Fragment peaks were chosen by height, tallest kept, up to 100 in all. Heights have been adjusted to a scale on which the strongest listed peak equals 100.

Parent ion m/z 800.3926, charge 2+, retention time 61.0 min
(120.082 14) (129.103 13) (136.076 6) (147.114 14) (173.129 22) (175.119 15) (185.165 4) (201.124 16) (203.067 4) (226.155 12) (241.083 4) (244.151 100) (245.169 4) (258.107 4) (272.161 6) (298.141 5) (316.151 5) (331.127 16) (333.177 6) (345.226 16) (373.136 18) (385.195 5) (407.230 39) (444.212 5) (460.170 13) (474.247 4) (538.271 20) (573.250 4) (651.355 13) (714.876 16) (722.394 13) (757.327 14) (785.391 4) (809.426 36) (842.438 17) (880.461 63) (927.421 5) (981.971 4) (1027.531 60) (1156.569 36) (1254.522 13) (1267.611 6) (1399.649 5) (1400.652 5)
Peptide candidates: {"LSDQEFASALMYPK": "very high"}
Mods: none; Molecular formula: C72H110N16O23S; Calculated monoisotopic mass: 1598.7650 Da; Error: +3.5 ppm; Backbone bonds with an ion: 11 of 13; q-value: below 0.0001; Protein match: Pyruvate carboxylase (pyc, Q57BA2); Taxon: Brucella abortus; Neutral mass: 1598.771 Da
Annotated peaks: 120.08 = imm F | 129.10 = y1-H2O | 136.08 = imm Y | 147.11 = y1 | 173.13 = a2 | 201.12 = b2 | 203.07 = int. SD | 226.16 = y2-H2O | 258.11 = int. QE | 272.16 = int. SAL | 298.14 = b3-H2O | 316.15 = b3 | 331.13 = int. SDQ | 373.14 = int. DQE | 407.23 = y3 | 444.21 = b4 | 460.17 = int. SDQE | 538.27 = y4 | 573.25 = b5 | 651.36 = y5 | 722.39 = y6 | 809.43 = y7 | 880.46 = y8 | 1027.53 = y9 | 1156.57 = y10 | 1267.61 = y11-NH3 | 1399.65 = y12 | 1400.65 = y12+i

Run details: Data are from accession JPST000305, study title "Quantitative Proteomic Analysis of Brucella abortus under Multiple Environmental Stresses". Organism: Brucella abortus. Sample details: strain: 104-M; material: cells. Digestion of the proteins employed trypsin. The peptides were measured on Q Exactive.